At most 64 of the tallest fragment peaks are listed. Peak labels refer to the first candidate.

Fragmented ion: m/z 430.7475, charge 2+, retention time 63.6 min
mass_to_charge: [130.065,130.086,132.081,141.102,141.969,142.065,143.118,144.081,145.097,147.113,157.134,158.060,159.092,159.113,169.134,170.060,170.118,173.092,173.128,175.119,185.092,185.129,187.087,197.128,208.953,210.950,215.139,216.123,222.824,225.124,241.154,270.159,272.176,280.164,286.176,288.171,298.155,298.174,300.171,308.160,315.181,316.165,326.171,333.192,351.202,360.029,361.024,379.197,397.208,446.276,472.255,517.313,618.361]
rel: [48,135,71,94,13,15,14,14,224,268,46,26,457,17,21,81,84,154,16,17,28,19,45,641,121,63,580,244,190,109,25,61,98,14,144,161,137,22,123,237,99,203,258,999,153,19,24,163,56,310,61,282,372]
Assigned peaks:
- y1, 147.11
- y2, 333.19
- y3, 446.28
- y4, 517.31
- y5, 618.36
- y1-NH3, 130.09
- y2-H2O, 315.18
- y2-NH3, 316.17
- b2-H2O, 225.12
- b3-H2O, 326.17
- b4-H2O, 397.21
- a2, 215.14
- internal TA-CO, 145.10
- internal AI-CO, 157.13
- internal TA, 173.09
- internal AI, 185.13
- internal IW-CO, 272.18
- internal ITA, 286.18
- internal IW, 300.17
- internal TAIW, 472.26
- Imm-W, 159.09
Proposed peptides:
- EITAIWK (prob. 0.98)
Mods: none; Stretches of unproven order: E1-I2

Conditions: Source species: Cajanus cajan. Sample details: material: leaf. enzyme=trypsin. Instrument of acquisition: Q Exactive HF.